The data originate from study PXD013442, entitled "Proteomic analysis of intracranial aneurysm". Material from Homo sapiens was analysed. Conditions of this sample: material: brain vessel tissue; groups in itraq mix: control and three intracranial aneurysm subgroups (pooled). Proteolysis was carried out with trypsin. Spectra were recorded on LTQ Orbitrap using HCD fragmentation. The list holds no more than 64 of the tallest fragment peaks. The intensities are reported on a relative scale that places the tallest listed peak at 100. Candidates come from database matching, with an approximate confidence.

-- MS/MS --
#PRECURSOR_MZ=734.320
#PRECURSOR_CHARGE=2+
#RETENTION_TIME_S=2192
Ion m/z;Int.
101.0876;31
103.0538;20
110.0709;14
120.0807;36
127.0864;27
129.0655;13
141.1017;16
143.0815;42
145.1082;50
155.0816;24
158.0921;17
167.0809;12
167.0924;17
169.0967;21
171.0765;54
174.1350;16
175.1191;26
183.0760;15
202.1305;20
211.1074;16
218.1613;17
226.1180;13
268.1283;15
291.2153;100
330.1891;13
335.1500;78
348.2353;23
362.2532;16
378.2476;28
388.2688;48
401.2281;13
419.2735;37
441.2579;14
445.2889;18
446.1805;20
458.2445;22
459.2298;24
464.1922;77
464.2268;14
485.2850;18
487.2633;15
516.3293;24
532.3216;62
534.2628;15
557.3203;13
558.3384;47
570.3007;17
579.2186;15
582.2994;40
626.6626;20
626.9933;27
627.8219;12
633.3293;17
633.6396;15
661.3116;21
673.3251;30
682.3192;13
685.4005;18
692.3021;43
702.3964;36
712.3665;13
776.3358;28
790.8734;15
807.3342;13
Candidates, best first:
1. [iTRAQ4plex]-LNC[Carbamidomethyl]EDIDEC[Carbamidomethyl]R | 99%
Modifications: an iTRAQ 4-plex tag on the N-terminus, carbamidomethylation on C3 and carbamidomethylation on C9
Monoisotopic mass: 1466.6252 Da
Intensity explained: 23%
Backbone bonds with an ion: 6 of 9
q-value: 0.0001
Organism: Homo sapiens
Order taken from the database: L1-E4
Ion assignments:
335.1500 → y2
464.1922 → y3
145.1082 → whole tag
692.3021 → y5
776.3358 → b5
175.1191 → y1
661.3116 → b4
446.1805 → y3-H2O
158.0921 → y1-NH3
579.2186 → y4
807.3342 → y6